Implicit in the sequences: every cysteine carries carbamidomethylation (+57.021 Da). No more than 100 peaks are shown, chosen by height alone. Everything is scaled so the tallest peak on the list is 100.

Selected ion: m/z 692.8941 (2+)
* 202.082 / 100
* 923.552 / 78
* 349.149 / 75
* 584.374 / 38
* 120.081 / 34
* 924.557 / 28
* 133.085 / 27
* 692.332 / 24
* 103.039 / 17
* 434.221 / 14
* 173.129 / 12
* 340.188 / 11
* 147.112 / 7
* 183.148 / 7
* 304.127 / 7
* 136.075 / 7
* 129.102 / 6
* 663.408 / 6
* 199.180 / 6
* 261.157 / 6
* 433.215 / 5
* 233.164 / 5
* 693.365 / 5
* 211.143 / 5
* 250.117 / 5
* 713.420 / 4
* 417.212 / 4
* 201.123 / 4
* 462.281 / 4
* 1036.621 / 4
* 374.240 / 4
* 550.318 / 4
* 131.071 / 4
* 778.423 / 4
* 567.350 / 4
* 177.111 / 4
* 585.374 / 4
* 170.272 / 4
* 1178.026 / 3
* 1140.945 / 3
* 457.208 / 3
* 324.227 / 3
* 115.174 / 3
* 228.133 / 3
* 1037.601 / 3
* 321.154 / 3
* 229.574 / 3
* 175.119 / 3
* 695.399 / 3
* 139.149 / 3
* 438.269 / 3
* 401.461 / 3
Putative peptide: SNFLPIEPILNK
Estimated probability: 99%
PTMs: none
Chemical formula: C65H105N15O18
Calculated mass: 1383.7762 Da
Explained intensity: 70%
Source protein: Sacsin/Nov domain-containing protein (DDB_G0268848, Q55EK6)
Residues: 721-732
Taxon: Dictyostelium discoideum
Precursor neutral mass: 1383.774 Da
Interpreted peaks: 120.081 Imm-F | 129.102 y1-H2O | 147.112 y1 | 183.148 int LP-CO | 202.082 b2 | 211.143 int LP | 228.133 int LN | 261.157 y2 | 321.154 a3 | 324.227 int LPI | 340.188 int PIE | 349.149 b3 | 374.240 y3 | 438.269 int PILN | 462.281 y8 2+ | 550.318 int PIEPI | 567.350 y5-NH3 | 584.374 y5 | 585.374 y5 isotope | 663.408 int PIEPIL | 713.420 y6 | 923.552 y8 | 924.557 y8 isotope

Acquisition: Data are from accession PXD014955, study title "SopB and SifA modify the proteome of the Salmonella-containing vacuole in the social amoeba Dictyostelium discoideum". Species in the dataset: Dictyostelium discoideum and Salmonella enterica subsp. enterica serovar Typhimurium str. 14028S. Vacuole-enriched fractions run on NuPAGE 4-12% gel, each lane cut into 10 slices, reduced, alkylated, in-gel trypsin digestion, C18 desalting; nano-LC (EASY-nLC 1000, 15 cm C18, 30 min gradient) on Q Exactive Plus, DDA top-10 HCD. Sample details: fraction: gel slice 1. The peptides result from digestion with trypsin. Fragmentation | HCD.